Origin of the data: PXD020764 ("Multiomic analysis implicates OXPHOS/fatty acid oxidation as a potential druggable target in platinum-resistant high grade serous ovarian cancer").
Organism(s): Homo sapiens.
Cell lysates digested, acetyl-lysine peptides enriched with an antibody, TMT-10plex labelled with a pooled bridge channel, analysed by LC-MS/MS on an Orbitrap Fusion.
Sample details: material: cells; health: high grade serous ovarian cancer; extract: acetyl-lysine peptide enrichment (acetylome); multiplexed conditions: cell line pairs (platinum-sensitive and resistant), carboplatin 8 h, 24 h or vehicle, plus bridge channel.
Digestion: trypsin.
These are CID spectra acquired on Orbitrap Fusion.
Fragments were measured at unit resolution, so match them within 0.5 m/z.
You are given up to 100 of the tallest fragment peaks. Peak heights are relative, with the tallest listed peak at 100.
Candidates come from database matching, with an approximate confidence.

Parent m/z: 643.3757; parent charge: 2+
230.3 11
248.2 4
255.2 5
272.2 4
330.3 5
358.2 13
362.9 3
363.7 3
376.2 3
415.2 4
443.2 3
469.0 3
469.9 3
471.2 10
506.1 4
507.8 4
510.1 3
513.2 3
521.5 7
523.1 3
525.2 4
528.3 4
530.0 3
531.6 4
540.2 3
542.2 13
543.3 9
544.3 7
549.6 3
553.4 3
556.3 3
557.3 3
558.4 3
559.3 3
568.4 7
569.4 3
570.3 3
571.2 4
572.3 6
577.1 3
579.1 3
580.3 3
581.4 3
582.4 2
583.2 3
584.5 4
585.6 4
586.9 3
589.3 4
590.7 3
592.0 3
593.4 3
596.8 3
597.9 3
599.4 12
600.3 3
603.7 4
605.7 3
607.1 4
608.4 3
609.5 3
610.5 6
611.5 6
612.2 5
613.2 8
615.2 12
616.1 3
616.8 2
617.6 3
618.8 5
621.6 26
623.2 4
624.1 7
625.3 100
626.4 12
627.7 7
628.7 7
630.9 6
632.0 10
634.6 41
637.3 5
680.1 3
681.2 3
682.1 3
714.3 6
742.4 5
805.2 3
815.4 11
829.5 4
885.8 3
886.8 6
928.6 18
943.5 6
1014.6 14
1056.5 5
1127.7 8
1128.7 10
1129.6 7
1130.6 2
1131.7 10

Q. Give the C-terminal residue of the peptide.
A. R (arginine).

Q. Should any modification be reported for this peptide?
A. Yes, the peptide bears a TMT 6/10/11-plex tag on the N-terminus and acetylation on K4.

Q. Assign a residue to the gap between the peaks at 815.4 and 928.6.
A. For a gap of 113.2, the match is leucine or isoleucine (L/I), with residue mass 113.1.

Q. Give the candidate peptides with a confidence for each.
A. [+229.1629]-QLTK[+42.0106]SNAPR (almost certain, 99%)

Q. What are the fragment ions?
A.
- 255.2: y2-NH3
- 272.2: y2
- 330.3: a1
- 358.2: b1
- 471.2: b2
- 572.3: b3
- 634.6: parent-H2O++
- 742.4: b4
- 815.4: y7
- 829.5: b5
- 928.6: y8
- 943.5: b6
- 1014.6: b7

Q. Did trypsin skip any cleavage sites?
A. Zero.

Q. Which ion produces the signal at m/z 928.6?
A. m/z 928.6 is assigned as y8, that is, the last 8 residues (LTKSNAPR), charge 1+.

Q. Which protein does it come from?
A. Glutamate dehydrogenase 2, mitochondrial (GLUD2, P49448), residues 387 to 395; the same sequence is also encoded elsewhere (other genes: 1).